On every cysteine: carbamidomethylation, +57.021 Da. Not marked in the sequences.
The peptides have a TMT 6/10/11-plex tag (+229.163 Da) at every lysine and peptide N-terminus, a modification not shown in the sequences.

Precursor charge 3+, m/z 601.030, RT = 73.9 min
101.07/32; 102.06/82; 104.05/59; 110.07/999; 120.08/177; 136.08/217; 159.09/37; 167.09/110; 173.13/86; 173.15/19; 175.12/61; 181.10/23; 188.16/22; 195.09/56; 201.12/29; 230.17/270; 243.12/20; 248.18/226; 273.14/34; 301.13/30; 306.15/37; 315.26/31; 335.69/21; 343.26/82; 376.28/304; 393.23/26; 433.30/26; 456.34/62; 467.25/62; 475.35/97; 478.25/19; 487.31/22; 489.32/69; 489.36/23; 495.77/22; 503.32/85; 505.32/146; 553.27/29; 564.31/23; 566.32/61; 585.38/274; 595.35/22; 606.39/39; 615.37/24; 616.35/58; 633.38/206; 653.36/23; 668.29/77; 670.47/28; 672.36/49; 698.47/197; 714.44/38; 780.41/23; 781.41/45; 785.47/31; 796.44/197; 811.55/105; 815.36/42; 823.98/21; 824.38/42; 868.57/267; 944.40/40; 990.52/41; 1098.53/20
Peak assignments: 101.07 = immonium Q | 102.06 = immonium E | 110.07 = immonium H | 136.08 = immonium Y | 167.09 = internal GH-CO | 195.09 = internal GH | 230.17 = whole tag | 273.14 = internal HY-CO | 301.13 = internal HY | 315.26 = a1 | 343.26 = b1 | 376.28 = y1 | 456.34 = b2 | 467.25 = y5++ | 487.31 = y2-H2O | 495.77 = y6++ | 503.32 = b7++ | 505.32 = y2 | 585.38 = b3 | 595.35 = parent-NH3+++ | 615.37 = y3-H2O | 616.35 = y3-NH3 | 633.38 = y3 | 670.47 = a4 | 698.47 = b4 | 796.44 = y4 | 811.55 = b5 | 868.57 = b6 | 990.52 = y6
ID: LLEILGHYQEK (99%)
Modifications: only the fixed ones; Theoretical neutral mass: 1800.0551 Da; Share of listed intensity explained: 71%; Cleavages seen: 10 of 10; Protein: Probable ATP-dependent RNA helicase DDX46 (DDX46, I3KL02); Residues: 623-633; Order not shown by the fragments: none

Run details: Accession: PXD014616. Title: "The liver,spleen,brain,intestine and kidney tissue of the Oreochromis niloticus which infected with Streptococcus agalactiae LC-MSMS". Sample source (organism): Oreochromis niloticus niloticus. Nile tilapia were infected with a virulent Streptococcus agalactiae strain (HN016) or its attenuated passage-derived strain (YM001), alongside uninfected controls, to study how the pathogen causes acute meningitis. Host tissues were analysed by TMT-labelled quantitative proteomics with high-pH peptide fractionation. Conditions of this sample: fraction: 5. Peptides were produced with trypsin as the protease. The spectra come from Q Exactive, and fragmentation was by HCD.